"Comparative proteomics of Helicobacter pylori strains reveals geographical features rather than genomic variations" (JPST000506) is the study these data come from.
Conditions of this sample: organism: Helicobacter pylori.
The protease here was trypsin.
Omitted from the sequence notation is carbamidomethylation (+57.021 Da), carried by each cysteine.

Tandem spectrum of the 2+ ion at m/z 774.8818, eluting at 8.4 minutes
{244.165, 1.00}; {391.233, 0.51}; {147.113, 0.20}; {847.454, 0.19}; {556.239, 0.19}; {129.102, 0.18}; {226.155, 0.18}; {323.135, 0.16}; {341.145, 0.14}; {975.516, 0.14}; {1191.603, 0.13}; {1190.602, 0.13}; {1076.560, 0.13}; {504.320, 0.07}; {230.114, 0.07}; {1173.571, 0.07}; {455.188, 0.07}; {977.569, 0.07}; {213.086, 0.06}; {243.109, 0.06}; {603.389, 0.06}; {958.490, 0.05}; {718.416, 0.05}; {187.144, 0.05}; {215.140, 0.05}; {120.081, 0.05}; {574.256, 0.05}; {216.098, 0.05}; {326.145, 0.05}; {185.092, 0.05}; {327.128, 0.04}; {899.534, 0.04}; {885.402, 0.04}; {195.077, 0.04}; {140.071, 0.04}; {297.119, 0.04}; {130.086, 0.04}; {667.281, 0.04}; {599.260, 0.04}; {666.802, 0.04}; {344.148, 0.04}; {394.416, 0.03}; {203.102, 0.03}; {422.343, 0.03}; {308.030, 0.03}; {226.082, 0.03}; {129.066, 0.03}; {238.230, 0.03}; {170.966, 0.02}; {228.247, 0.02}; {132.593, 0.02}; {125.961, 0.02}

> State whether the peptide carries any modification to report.
No.

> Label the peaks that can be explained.
147.113 → y1 +K
244.165 → y2 +P
391.233 → y3 +F
504.320 → y4 +I
603.389 → y5 +V
718.416 → y6 +D
847.454 → y7 +E
975.516 → y8 +Q
1076.560 → y9 +T
1190.602 → y10 +N
129.102 → y1-H2O
130.086 → y1-NH3
226.155 → y2-H2O
958.490 → y8-NH3
1173.571 → y10-NH3
213.086 → b2-H2O
341.145 → b3-H2O
455.188 → b4-H2O
556.239 → b5-H2O
203.102 → a2
216.098 → internal NT
230.114 → internal TQ
243.109 → internal QN
344.148 → internal EDV
120.081 → imm. F
1191.603 → y10 isotope

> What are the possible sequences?
#1 ETQNTQEDVIFPK - secure, 99%

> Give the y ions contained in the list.
y1, y2, y3, y4, y5, y6, y7, y8, y9 and y10.